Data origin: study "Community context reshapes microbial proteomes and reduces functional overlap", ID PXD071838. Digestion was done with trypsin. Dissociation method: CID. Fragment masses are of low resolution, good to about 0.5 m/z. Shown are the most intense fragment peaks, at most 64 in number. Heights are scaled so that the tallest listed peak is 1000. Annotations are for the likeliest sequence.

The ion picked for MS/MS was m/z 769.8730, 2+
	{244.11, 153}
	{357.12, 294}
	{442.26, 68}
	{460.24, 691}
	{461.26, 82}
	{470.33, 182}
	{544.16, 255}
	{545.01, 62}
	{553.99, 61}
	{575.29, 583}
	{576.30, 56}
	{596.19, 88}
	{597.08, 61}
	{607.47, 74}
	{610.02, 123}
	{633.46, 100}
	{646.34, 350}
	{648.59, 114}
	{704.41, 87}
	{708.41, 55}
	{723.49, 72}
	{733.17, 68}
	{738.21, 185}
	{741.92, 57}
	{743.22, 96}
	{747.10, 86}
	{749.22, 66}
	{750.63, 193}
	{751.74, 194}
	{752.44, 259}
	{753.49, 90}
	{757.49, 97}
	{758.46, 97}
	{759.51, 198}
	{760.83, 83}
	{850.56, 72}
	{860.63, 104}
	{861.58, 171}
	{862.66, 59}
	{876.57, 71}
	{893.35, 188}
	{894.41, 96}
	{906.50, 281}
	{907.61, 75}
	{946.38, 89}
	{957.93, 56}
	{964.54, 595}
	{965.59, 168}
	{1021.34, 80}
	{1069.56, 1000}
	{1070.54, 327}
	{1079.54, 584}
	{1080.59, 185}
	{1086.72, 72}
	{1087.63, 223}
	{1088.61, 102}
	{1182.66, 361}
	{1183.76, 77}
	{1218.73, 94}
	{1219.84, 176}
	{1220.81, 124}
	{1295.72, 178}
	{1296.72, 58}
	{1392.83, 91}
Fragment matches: 1069.56 (y9), 460.24 (y4), 964.54 (b8), 1079.54 (b9), 575.29 (y5), 1182.66 (y10), 646.34 (y6), 1070.54 (y9 iso1), 357.12 (b3), 906.50 (y8), 752.44 (a6), 759.51 (y7), 893.35 (b7), 1080.59 (b9 iso1), 470.33 (b4), 1295.72 (y11), 965.59 (b8 iso1), 244.11 (b2), 648.59 (y11²⁺), 633.46 (b5), 894.41 (b7 iso1), 1392.83 (b12), 760.83 (precursor-H2O²⁺), 461.26 (y4 iso1), 1183.76 (y10 iso1), 907.61 (y8 iso1), 876.57 (b7-NH3), 1296.72 (y11 iso1), 576.30 (y5 iso1)
Peptide: DQLIYM(ox)IADPESK (very high)
Precursor mass error: -1.3 ppm
Explained intensity: 67%
Bonds covered: 9 of 12
Neutral mass: 1537.731 Da